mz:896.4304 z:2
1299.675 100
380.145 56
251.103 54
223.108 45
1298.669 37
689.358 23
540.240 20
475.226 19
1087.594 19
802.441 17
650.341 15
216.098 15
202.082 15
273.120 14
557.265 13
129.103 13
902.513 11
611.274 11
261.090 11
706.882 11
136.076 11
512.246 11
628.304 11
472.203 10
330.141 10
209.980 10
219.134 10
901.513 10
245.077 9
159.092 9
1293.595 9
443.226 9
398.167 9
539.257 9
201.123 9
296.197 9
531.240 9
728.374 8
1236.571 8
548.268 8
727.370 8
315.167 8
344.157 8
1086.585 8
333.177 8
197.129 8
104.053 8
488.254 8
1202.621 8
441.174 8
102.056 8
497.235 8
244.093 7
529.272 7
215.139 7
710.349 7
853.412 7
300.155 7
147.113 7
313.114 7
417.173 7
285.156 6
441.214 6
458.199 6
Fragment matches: imm. E (102.056); imm. M (104.053); y2-H2O (201.123); y2 (219.134); b3 (273.120); internal AGGV (285.156); internal GLE (300.155); y3-H2O (315.167); internal SQN (330.141); y3 (333.177); b4 (344.157); internal SQNS (417.173); b6-NH3 (441.174); y4-H2O (443.226); b6 (458.199); a7 (529.272); y5-NH3 (531.240); b7-H2O (539.257); b7-NH3 (540.240); y5 (548.268); b7 (557.265); b8-NH3 (611.274); b8 (628.304); b9-NH3 (710.349); b9 (727.370); b11-H2O (853.412)
Top candidate: ASNAGGVAVSGLEMSQNSL
ID confidence: 99%
Other candidates: none
PTMs: none | Elemental formula: C72H122N22O29S | Explained intensity: 27% | Bond coverage: 9 of 18 | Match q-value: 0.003 | Protein match: Glutamate dehydrogenase (LOC116301251, A0A6P8IH17) | Measured neutral mass: 1790.846 Da | Cleavage: one end was not made by the enzyme | Residues whose order the peaks leave open: A1-N3, S10-M14, S15-Q16, S18-L19

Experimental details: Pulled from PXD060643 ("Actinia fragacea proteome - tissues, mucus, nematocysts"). Sample source (organism): Actinia fragacea. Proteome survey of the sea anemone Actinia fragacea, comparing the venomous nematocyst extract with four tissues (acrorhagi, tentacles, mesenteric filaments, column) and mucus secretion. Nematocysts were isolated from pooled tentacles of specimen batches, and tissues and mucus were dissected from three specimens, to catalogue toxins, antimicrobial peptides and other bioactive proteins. Sample conditions: extract: SDT buffer protein extract, trypsin digest. Protein digestion was performed with trypsin. Tandem mass spectra were obtained on Q Exactive HF by means of HCD fragmentation.